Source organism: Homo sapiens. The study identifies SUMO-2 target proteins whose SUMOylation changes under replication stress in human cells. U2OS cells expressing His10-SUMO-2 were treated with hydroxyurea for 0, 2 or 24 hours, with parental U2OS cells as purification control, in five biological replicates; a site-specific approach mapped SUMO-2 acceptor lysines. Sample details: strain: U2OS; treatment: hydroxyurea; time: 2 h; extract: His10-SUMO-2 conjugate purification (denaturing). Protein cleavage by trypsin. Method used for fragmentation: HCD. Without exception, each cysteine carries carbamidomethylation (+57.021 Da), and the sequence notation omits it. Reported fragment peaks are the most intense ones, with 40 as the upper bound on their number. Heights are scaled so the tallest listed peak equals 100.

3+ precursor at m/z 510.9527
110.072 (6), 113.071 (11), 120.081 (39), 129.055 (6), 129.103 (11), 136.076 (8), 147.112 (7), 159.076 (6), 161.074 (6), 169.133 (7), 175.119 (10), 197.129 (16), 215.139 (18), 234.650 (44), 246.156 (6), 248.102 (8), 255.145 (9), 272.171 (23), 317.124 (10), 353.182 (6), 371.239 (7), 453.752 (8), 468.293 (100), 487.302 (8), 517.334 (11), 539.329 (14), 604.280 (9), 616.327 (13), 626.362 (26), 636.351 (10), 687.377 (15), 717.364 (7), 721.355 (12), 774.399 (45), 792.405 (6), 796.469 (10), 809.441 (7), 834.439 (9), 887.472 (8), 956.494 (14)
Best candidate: ELQNHLGLSAPVPR 0.99
Modifications: none
Calculated monoisotopic mass: 1529.8314 Da
Mass error: +3.2 ppm
Intensity explained: 57%
Species: Homo sapiens
Order taken from the database: E1-L6
Identified fragments:
- 175.119: y1
- 272.171: y2
- 371.239: y3
- 468.293: y4
- 234.650: y4²⁺
- 539.329: y5
- 626.362: y6
- 796.469: y8
- 792.405: b7
- 255.145: y2-NH3
- 636.351: y12-NH3²⁺
- 353.182: b3-H2O
- 604.280: b5-H2O
- 717.364: b6-H2O
- 887.472: b8-H2O
- 215.139: a2
- 159.076: internal SA
- 169.133: internal PV-CO
- 197.129: internal PV
- 110.072: H immonium